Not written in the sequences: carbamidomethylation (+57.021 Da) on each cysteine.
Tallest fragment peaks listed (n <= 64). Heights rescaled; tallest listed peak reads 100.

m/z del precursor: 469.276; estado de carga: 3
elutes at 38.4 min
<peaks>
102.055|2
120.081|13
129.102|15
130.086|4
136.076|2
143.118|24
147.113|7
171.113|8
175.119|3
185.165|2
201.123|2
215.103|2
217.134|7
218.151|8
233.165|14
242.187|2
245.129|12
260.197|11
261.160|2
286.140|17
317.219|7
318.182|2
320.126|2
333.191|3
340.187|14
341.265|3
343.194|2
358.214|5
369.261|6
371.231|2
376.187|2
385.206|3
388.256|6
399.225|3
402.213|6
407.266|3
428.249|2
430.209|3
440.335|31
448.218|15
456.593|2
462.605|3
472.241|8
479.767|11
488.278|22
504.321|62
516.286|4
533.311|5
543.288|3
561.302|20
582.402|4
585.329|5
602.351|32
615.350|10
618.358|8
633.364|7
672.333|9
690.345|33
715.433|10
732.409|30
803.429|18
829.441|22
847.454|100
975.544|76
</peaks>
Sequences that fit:
1) AVFLKDVEPFIK - confident, 99%
Molecular formula: C69H108N14O17; Monoisotopic mass: 1404.8017 Da; Intensity explained: 59%; Backbone bonds with an ion: 9 of 11; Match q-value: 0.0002; From protein: W2 domain-containing protein (PPAR00522_LOCUS14831, A0A7S0V4U6); Precursor neutral mass: 1404.806 Da
Fragment matches:
mz,ion
147.113,y1
260.197,y2
407.266,y3
504.321,y4
633.364,y5
847.454,y7
975.544,y8
488.278,y8^2
618.358,y10^2
171.113,b2
318.182,b3
129.102,y1-18
130.086,y1-17
242.187,y2-18
615.350,y5-18
829.441,y7-18
479.767,y8-17^2
143.118,a2
215.103,DV internal
217.134,PF-28 internal
233.165,FL-28 internal
245.129,PF internal
261.160,FL internal
358.214,PFI internal
472.241,KDVE internal
102.055,immonium E
120.081,immonium F
Another precursor seems to contribute: KGFDLELVDAVAK, 3+, precursor 468.93. Ions: y2 218.151, y3 317.219, b3 333.191, y4 388.256, b4 448.218, b5 561.302, y6 602.351, b6 690.345, y7 715.433, b7 803.429

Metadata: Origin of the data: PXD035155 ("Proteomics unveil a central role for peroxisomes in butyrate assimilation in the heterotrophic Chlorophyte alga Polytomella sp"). The sample comes from Polytomella sp. SAG 198.80. Sample details: strain: SAG 198.80; material: cells; medium: HBP medium with butyrate (1 gC/L); time: exponential growth phase. Digestion enzyme: trypsin. The data come from Q Exactive HF.